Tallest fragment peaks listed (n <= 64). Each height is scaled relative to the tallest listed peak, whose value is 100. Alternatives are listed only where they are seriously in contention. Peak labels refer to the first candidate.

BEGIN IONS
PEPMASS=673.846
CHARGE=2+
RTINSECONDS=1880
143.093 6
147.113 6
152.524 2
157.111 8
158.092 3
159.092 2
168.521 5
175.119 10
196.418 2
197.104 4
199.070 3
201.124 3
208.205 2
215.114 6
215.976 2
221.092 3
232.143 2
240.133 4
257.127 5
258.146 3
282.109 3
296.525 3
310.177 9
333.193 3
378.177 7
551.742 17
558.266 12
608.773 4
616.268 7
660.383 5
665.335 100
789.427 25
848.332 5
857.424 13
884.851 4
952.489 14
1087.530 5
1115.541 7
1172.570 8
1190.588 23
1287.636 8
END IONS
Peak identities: 175.119 y1 | 232.143 y2 | 558.266 y4 | 857.424 y7 | 1190.588 y10 | 660.383 b6 | 789.427 b7 | 952.489 b8 | 1115.541 b9 | 1172.570 b10 | 158.092 y1-NH3 | 215.114 y2-NH3 | 378.177 y3-NH3 | 197.104 b2-NH3 | 665.335 precursor-NH3(2+) | 221.092 int. GY
Proposed peptides:
1. RGYIGLEYYGR	confident
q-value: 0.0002
Measured neutral mass: 1345.677 Da
Stretches of unproven order: G2-I4, G5-L6

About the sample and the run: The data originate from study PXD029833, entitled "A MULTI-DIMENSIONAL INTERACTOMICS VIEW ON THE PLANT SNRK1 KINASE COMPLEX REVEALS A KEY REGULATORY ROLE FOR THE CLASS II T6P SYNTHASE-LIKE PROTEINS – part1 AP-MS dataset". Species: Arabidopsis thaliana. Protein cleavage by trypsin.